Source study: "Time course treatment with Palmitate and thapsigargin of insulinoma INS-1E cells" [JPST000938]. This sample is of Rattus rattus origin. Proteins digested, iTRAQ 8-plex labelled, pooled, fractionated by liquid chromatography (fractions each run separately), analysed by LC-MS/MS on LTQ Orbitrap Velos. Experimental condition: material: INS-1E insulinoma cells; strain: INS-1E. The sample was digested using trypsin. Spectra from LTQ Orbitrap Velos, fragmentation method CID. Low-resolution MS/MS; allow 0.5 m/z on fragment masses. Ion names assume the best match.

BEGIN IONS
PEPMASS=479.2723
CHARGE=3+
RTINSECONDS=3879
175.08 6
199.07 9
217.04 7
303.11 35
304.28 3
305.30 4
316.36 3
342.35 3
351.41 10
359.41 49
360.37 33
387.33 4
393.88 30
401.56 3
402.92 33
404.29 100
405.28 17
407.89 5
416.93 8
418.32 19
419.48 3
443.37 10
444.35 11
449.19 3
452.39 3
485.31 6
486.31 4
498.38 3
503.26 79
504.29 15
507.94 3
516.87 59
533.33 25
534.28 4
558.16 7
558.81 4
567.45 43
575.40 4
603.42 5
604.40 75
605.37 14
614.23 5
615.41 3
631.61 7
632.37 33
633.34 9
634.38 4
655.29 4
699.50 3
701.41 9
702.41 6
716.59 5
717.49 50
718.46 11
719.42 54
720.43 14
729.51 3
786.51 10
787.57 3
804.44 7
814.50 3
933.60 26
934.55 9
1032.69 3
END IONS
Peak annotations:
y1: 175.08
y2: 303.11
y3: 404.29
y4: 503.26
y5: 632.37
y6: 719.42
y7^2: 416.93
y8^2: 452.39
b1: 418.32
b2: 533.33
b3: 604.40
b4: 717.49
b4^2: 359.41
b5: 804.44
b5^2: 402.92
b6: 933.60
b7: 1032.69
b7^2: 516.87
b8^2: 567.45
y3-NH3: 387.33
y4-H2O: 485.31
y6-H2O: 701.41
y6-H2O^2: 351.41
y7-H2O: 814.50
y8-H2O^2: 443.37
b4-H2O: 699.50
b5-H2O: 786.51
b5-H2O^2: 393.88
b7-H2O^2: 507.94
y3+i: 405.28
b1+i: 419.48
y4+i: 504.29
b2+i: 534.28
b3+i: 605.37
y5+i: 633.34
b4+i: 718.46
y6+i: 720.43
b5-H2O+i: 787.57
b6+i: 934.55
Best hit: [+304.2054]-IDALSEVTQR
How sure: 99%
Modified residues: an iTRAQ 8-plex tag on the N-terminus; Monoisotopic mass: 1434.7985 Da; Precursor error: -2.4 ppm; Intensity explained: 86%; Bond coverage: 9 of 9; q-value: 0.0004; Neutral mass: 1434.795 Da; Order not fixed by the main ion series: none